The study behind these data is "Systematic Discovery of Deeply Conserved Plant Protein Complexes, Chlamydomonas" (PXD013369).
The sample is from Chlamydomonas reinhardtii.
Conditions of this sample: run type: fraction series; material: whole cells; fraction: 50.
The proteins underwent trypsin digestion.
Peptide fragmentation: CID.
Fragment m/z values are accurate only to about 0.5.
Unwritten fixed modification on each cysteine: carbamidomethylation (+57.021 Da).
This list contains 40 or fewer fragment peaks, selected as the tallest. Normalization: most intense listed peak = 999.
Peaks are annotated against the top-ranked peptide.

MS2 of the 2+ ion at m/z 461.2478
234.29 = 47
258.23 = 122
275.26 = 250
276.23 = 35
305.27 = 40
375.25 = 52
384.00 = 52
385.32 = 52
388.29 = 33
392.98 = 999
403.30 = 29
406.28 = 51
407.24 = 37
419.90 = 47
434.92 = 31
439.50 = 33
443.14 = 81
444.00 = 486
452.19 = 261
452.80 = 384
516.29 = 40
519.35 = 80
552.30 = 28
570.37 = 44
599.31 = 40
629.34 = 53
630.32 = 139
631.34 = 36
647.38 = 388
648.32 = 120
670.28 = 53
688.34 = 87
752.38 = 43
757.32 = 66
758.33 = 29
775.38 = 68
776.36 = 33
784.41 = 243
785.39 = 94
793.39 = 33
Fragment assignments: y2 +SK = 234.29; y3 +A = 305.27; y4 +T = 406.28; y5 +L = 519.35; y6 +Q = 647.38; y7 +H = 784.41; y7^2 = 392.98; b2 +HH = 275.26; b3 +Q = 403.30; b4 +L = 516.29; b6 +TA = 688.34; b7 +S = 775.38; y4-H2O = 388.29; y6-H2O = 629.34; y6-NH3 = 630.32; b3-H2O = 385.32; b5-H2O = 599.31; b6-H2O = 670.28; b7-H2O = 757.32; a3 = 375.25; p-H2O^2 = 452.19; y6-NH3+i = 631.34; y6+i = 648.32; b7+i = 776.36; y7+i = 785.39
Peptide call: HHQLTASK [very strong, 99%]
PTMs: none; Explained intensity: 69%; Bond coverage: 7 of 7; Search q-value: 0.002; Neutral mass: 920.481 Da; Termini: one end was not made by the enzyme